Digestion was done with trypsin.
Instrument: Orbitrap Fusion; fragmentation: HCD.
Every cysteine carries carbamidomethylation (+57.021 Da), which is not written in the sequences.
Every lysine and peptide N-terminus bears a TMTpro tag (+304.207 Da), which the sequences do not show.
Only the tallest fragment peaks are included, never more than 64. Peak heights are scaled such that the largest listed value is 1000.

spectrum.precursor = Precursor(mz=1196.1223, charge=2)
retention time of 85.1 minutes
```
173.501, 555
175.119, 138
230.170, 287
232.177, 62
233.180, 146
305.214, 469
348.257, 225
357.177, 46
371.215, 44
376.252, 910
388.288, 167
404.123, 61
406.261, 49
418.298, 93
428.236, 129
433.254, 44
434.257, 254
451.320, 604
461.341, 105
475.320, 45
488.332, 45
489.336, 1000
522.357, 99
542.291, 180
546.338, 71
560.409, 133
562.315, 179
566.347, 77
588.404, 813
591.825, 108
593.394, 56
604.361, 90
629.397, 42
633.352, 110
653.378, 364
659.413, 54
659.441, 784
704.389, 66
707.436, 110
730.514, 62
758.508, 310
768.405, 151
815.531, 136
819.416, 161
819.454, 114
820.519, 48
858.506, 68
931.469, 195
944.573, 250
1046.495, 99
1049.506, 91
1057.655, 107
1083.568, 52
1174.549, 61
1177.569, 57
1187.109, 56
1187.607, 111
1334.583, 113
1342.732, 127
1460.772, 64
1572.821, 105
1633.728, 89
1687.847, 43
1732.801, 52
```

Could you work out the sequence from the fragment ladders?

The precursor sits at m/z 1196.1223 with charge 2+, so the neutral mass is 2390.230 Da.

Series: y; read from: C-terminus; start: water plus a proton (19.018):
y1 451.320: +432.302 = K(+304.21)
y2 566.347: +115.027 = D
y3 653.378: +87.031 = S
y4 768.405: +115.027 = D
y5 931.469: +163.064 = Y
y6 1046.495: +115.026 = D
y7 1174.549: +128.054 = Q
y8 1334.583: +160.034 = C(+57.02)
y ion 1633.728: +299.145 = perhaps L/I + W (order unknown)
y ion 1732.801: +99.073 = V
Delta (MH+ - last y): 658.44 = a gap that this step does not resolve

b ions read from the N-terminal end; the starting point is a proton (1.007):
b1 376.252: +375.245 = A with the terminal +304.21
b2 489.336: +113.084 = L/I
b3 588.404: +99.068 = V
b4 659.441: +71.037 = A
b5 758.508: +99.067 = V
b6 815.531: +57.023 = G
b7 944.573: +129.042 = E
b8 1057.655: +113.082 = L/I
b ion 1460.772: +403.117 = a gap that this step does not resolve

The match is the peptide ALVAVGEICQDYDSDK. Its calculated mass is 2390.228 Da. Telling L from I takes more than these masses.

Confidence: 99%
Explained peaks: 489.336 [b2], 376.252 [b1], 588.404 [b3], 659.441 [b4], 451.320 [y1], 305.214 [intact tag], 653.378 [y3], 758.508 [b5], 944.573 [b7], 348.257 [a1], 931.469 [y5], 768.405 [y4], 815.531 [b6], 560.409 [a3], 1334.583 [y8], 1187.607 [prec-17^2+], 1057.655 [b8], 461.341 [a2], 1046.495 [y6], 1633.728 [y11], 566.347 [y2], 1460.772 [b11], 730.514 [a5], 1174.549 [y7], 404.123 [CQD internal], 1187.109 [prec-18^2+], 1732.801 [y12], 357.177 [AVGE internal]
Likely co-fragmented peptide: EQAADTEGAQEVTQLLVER, 2+, precursor 1196.12. Ions: 175.119 [y1], 562.315 [b2], 629.397 [y5], 633.352 [b3], 704.389 [b4], 819.416 [b5], 858.506 [y7], 1049.506 [b7], 1177.569 [b9], 1342.732 [y12], 1572.821 [y14], 1687.847 [y15]